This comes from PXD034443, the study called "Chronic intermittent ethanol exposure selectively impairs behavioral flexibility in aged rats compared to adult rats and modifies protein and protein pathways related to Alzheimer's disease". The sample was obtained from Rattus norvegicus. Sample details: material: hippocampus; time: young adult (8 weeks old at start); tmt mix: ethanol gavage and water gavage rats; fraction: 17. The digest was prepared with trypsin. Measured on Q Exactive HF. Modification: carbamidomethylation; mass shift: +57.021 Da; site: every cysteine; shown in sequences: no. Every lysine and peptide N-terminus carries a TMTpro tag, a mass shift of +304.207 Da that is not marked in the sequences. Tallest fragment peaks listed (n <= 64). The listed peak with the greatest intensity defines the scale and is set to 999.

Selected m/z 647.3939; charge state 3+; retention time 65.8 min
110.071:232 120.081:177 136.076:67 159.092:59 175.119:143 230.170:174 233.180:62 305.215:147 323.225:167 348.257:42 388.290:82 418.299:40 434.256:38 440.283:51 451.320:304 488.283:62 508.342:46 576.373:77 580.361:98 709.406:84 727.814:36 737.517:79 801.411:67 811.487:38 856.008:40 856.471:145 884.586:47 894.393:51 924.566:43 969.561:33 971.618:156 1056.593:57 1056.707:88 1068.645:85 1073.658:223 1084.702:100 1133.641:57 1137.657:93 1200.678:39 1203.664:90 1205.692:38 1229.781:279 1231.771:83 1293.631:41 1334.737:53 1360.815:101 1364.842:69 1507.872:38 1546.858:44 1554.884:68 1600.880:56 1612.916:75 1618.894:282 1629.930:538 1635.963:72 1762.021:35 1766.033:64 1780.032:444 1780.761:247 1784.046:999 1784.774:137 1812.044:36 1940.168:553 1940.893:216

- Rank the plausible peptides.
  KFSIFEEK
Reliability: near certain

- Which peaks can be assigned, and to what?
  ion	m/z
Imm-F	120.081
intact tag	305.215
y1+	451.320
y2+	580.361
y3+	709.406
b1+	737.517
y4+	856.471
b2+	884.586
y5+	969.561
b3+	971.618
y6+	1056.593
a4+	1056.707
b4+	1084.702
y7+	1203.664
b5+	1231.771
b6+	1360.815
precursor+	1940.168

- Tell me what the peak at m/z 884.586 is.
  The annotation at m/z 884.586 is b2+, which stands for the first 2 residues (KF), charge 1+.